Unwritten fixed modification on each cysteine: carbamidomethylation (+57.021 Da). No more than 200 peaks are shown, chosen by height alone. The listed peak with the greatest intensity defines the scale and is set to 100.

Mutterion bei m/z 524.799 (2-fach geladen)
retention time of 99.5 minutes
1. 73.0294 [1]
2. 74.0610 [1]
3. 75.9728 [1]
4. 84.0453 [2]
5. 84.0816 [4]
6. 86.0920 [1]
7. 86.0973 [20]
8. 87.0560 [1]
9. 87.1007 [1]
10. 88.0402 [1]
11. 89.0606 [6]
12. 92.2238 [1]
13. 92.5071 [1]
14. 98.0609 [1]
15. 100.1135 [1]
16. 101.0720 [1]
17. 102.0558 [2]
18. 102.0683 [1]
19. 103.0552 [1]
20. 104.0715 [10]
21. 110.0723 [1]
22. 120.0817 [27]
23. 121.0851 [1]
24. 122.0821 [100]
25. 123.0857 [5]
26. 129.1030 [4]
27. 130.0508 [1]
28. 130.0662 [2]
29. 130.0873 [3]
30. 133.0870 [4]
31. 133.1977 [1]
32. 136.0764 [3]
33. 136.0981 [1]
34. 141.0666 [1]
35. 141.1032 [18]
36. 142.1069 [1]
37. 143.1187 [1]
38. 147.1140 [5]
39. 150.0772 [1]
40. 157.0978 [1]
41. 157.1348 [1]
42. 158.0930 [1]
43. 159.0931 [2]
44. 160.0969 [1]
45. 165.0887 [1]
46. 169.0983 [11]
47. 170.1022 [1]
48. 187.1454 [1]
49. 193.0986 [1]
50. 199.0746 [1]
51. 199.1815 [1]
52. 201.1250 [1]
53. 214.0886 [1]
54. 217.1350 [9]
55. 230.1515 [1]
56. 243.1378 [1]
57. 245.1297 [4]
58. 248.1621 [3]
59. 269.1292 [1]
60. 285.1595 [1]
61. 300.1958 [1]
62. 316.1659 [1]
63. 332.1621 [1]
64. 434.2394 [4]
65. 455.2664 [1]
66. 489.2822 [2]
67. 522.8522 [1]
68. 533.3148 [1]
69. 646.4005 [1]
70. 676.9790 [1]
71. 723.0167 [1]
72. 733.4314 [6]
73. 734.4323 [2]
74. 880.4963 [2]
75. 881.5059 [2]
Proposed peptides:
- APFSLVWTK | very high
Modified residues: none
Protein: Putative basement membrane-specific heparan sulfate proteoglycan core protein-like isoform x6 (A0A4D5S4Z5)
Organism: Ixodes scapularis
Residues whose order the peaks leave open: none
Annotation:
74.0610  immonium T
84.0816  immonium K-NH3
86.0973  immonium L/I
87.1007  immonium L/I iso1
120.0817  immonium F
121.0851  immonium F iso1
129.1030  y1-H2O
130.0873  y1-NH3
141.1032  a2
142.1069  a2 iso1
147.1140  y1
159.0931  immonium W
160.0969  immonium W iso1
169.0983  b2
170.1022  b2 iso1
201.1250  int(SL)
217.1350  int(PF-CO)
230.1515  y2-H2O
245.1297  int(PF)
248.1621  y2
300.1958  int(SLV)
316.1659  b3
332.1621  int(PFS)
434.2394  y3
489.2822  y8++
533.3148  y4
646.4005  y5
733.4314  y6
734.4323  y6 iso1
880.4963  y7
881.5059  y7 iso1

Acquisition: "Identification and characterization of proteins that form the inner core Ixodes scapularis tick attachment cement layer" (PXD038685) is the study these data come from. Organisms in this study: Ixodes scapularis and Oryctolagus cuniculus. The study identifies proteins forming the inner core layer of Ixodes scapularis attachment cement, aiming to find targets whose disruption would prevent tick feeding. Cement was isolated by laser-capture microdissection from cryosections of rabbit skin biopsies at sites where adult female ticks had been attached for 6 h or 24 h, and proteins were identified by LC-MS/MS, with unfed tick mouthparts used for comparison. Conditions of this sample: extract: urea protein extract, trypsin digest. Proteins were subjected to digestion with trypsin. Which instrument? Q Exactive HF.